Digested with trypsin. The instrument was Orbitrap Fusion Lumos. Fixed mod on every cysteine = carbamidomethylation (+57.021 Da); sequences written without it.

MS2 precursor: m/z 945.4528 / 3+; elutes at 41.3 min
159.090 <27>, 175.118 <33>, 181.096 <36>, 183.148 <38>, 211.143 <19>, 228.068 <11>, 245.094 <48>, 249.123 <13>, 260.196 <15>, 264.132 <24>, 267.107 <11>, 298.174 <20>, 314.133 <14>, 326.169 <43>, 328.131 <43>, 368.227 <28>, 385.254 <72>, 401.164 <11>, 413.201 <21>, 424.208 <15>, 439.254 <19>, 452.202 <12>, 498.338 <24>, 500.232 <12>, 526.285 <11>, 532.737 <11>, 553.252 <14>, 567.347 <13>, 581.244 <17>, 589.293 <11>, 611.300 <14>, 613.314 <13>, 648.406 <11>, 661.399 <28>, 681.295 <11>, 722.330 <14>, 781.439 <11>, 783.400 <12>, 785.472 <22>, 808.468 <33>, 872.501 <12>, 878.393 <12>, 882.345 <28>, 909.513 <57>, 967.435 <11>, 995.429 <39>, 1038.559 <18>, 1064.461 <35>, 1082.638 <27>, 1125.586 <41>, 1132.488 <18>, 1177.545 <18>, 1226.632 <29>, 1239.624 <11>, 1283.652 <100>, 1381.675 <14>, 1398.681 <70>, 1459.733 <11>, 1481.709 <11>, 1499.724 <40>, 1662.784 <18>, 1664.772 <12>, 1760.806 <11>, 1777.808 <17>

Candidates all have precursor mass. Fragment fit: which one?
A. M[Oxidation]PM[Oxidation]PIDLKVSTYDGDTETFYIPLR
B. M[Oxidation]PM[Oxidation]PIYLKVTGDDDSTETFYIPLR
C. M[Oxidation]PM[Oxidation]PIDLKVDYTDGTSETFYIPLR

Final answer: C, M[Oxidation]PM[Oxidation]PIDLKVDYTDGTSETFYIPLR. Counting the matched b and y ions gives 9 for A, 9 for B and 15 for C.

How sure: 99%
Annotated peaks:
* 175.12 = y1+
* 181.10 = b2-CH4SO+
* 183.15 = internal PI-CO
* 211.14 = internal PI
* 245.09 = b2+
* 249.12 = internal TF
* 326.17 = internal PID
* 328.13 = b3-CH4SO+
* 368.23 = y3-NH3+
* 385.25 = y3+
* 439.25 = internal PIDL
* 498.34 = y4+
* 567.35 = internal PIDLK
* 661.40 = y5+
* 808.47 = y6+
* 909.51 = y7+
* 1038.56 = y8+
* 1125.59 = y9+
* 1226.63 = y10+
* 1283.65 = y11+
* 1398.68 = y12+
* 1481.71 = y13-H2O+
* 1499.72 = y13+
* 1662.78 = y14+
* 1760.81 = y15-NH3+
* 1777.81 = y15+